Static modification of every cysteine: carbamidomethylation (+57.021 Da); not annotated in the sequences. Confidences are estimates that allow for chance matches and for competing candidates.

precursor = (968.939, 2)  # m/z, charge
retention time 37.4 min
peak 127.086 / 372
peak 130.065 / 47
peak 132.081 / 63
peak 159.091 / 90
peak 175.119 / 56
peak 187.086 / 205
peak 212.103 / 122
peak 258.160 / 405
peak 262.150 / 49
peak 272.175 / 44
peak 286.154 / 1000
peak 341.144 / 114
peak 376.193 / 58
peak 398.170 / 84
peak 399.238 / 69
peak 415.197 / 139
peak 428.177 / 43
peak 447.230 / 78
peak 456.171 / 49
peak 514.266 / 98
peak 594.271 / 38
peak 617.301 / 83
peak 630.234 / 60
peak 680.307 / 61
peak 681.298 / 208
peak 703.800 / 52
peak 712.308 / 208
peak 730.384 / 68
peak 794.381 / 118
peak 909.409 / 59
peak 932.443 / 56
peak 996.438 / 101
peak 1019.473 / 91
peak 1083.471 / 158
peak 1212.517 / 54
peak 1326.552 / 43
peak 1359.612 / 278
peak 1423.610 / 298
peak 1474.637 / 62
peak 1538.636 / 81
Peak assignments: y1 +R (175.119) | y2 +S (262.150) | y3 +N (376.193) | y4 +A (447.230) | y5 +M(ox) (594.271) | y6 +S (681.298) | y7 +I (794.381) | y8 +D (909.409) | y9 +S (996.438) | y10 +S (1083.471) | y11 +E (1212.517) | y12 +N (1326.552) | y13 +P (1423.610) | y13 2+ (712.308) | y14 +D (1538.636) | b2 +VW (286.154) | b3 +L (399.238) | b4 +D (514.266) | y6-CH4SO (617.301) | y7-CH4SO (730.384) | y9-CH4SO (932.443) | y10-CH4SO (1019.473) | y13-CH4SO (1359.612) | y13-CH4SO 2+ (680.307) | y13-NH3 2+ (703.800) | y14-CH4SO (1474.637) | a2 (258.160) | int PN (212.103) | int PNE (341.144) | int WLD (415.197) | int PNES (428.177) | int DPNE (456.171) | int PNESSD (630.234) | Imm-W (159.091)
Best candidate: VWLDPNESSDISM(ox)ANSR
Chance of being right: 99%
Modifications: oxidation on M13
Elemental formula: C80H125N23O31S
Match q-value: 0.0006
Neutral mass: 1935.863 Da

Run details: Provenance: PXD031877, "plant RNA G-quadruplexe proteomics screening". Biological source: Arabidopsis thaliana. Recorded for this sample: material: 7-day-old seedling lysate. Digestion enzyme: trypsin. MS used: Q Exactive HF-X.